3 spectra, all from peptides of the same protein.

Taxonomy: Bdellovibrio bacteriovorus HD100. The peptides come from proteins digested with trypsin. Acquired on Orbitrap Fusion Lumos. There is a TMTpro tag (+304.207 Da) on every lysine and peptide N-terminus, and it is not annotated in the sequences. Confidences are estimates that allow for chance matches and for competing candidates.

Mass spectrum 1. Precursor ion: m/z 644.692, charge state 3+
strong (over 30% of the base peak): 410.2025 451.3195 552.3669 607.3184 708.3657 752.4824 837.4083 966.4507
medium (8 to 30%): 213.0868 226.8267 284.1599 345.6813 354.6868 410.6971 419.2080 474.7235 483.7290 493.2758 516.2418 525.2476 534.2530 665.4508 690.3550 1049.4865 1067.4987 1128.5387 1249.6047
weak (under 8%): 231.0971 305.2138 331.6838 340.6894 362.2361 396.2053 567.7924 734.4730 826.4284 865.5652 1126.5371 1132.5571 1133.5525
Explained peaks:
- y1, 451.3195
- y2, 552.3669
- y3, 665.4508
- y4, 752.4824
- y5, 865.5652
- b1, 362.2361
- b2, 493.2758
- b3, 607.3184
- b4, 708.3657
- b5, 837.4083
- b6, 966.4507
- b7, 1067.4987
- y4-H2O, 734.4730
- b4-H2O, 690.3550
- b7-H2O, 1049.4865
- b9-H2O, 1249.6047
- internal-TE-H2O, 213.0868
- internal-TE, 231.0971
- tag ion, 305.2138
Hits:
#1 GMNTEETLSLTK | 0.99

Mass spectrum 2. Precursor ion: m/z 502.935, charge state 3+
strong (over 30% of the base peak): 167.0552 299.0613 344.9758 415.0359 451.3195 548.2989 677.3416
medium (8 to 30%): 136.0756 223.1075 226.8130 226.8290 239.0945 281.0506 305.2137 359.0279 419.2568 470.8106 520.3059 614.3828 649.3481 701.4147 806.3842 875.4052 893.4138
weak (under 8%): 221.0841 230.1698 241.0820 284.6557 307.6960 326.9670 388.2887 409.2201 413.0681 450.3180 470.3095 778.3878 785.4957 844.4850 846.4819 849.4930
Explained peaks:
- y1, 451.3195
- y2, 614.3828
- y2 2+, 307.6960
- y3, 701.4147
- b1, 419.2568
- b2, 548.2989
- b3, 677.3416
- b4, 806.3842
- b5, 893.4138
- b5-H2O, 875.4052
- a2, 520.3059
- a3, 649.3481
- a4, 778.3878
- immonium Y, 136.0756
- tag ion, 305.2137
Hits:
#1 NEEESYK | 0.99

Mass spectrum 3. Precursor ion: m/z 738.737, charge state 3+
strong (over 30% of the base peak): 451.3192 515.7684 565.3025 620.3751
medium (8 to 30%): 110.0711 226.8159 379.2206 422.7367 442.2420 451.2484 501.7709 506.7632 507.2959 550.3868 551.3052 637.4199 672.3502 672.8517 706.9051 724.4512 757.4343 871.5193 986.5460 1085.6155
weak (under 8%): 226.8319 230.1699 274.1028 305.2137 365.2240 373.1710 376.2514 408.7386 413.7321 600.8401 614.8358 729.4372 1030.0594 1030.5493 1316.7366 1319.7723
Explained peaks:
- y1, 451.3192
- y2, 550.3868
- y3, 637.4199
- y4, 724.4512
- y5, 871.5193
- y6, 986.5460
- y7, 1085.6155
- b1, 376.2514
- b2, 507.2959
- b3, 620.3751
- b4, 757.4343
- b4 2+, 379.2206
- b5 2+, 422.7367
- b6 2+, 451.2484
- b7 2+, 515.7684
- b8 2+, 565.3025
- b9 2+, 614.8358
- b10 2+, 672.3502
- b5-H2O 2+, 413.7321
- b6-H2O 2+, 442.2420
- b7-H2O 2+, 506.7632
- a4, 729.4372
- internal-SGE, 274.1028
- internal-SGEV, 373.1710
- immonium H, 110.0711
- tag ion, 305.2137
- b10 2+ M+1, 672.8517
Hits:
#1 AMLHSGEVVDFSSVK | 0.99

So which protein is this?
thymidine phosphorylase (pdp, Q6MGR7).

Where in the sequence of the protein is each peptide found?
GMNTEETLSLTK (51-62), AMLHSGEVVDFSSVK (63-77), NEEESYK (299-305).

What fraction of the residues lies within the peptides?
8% of the sequence (34 out of 439 residues).